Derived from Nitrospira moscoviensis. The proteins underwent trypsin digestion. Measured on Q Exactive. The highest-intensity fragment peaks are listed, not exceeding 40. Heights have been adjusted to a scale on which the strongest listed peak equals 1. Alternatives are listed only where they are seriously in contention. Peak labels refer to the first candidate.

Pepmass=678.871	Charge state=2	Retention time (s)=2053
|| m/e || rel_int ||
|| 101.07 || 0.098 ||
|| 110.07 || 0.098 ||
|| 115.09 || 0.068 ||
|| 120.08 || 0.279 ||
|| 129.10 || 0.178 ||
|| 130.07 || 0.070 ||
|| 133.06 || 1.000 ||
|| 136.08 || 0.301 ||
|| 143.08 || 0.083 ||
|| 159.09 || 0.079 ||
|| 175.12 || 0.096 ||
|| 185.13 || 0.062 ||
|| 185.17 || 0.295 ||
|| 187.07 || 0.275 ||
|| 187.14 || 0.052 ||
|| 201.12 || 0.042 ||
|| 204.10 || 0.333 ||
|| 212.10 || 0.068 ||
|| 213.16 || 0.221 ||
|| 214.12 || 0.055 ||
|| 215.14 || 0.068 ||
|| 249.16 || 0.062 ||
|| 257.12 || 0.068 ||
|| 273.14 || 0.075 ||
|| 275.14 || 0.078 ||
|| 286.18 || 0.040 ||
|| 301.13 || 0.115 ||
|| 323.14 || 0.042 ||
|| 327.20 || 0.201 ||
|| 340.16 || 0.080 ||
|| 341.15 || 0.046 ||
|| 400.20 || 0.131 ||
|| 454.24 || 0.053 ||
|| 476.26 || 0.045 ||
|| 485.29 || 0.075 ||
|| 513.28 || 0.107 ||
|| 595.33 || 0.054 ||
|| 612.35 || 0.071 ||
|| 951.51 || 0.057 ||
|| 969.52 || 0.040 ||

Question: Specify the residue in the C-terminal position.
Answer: N (asparagine).

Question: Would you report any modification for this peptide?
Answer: No reportable modification.

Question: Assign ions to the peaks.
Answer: [(133.06, "y1 +N"), (204.10, "y2 +A"), (275.14, "y3 +A"), (213.16, "b2 +LV"), (327.20, "b3 +N"), (513.28, "b4 +W"), (612.35, "b5 +V"), (969.52, "b8 +QQT"), (187.07, "y2-NH3"), (257.12, "y3-H2O"), (595.33, "b5-NH3"), (951.51, "b8-H2O"), (185.17, "a2"), (485.29, "a4"), (115.09, "int(AA-CO)"), (143.08, "int(AA)"), (185.13, "int(LA)"), (187.14, "int(TL-CO)"), (214.12, "int(VN)"), (215.14, "int(TL)"), (273.14, "int(NW-CO)"), (286.18, "int(TLA)"), (301.13, "int(NW)"), (400.20, "int(VNW)"), (101.07, "Q immonium"), (159.09, "W immonium")]

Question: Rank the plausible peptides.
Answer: LVNWVQQTLAAN - secure, 99%

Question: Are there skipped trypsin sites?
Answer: It has none.

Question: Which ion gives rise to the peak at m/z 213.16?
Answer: Ion b2 is the peak at m/z 213.16: the first 2 residues (LV), charge 1+.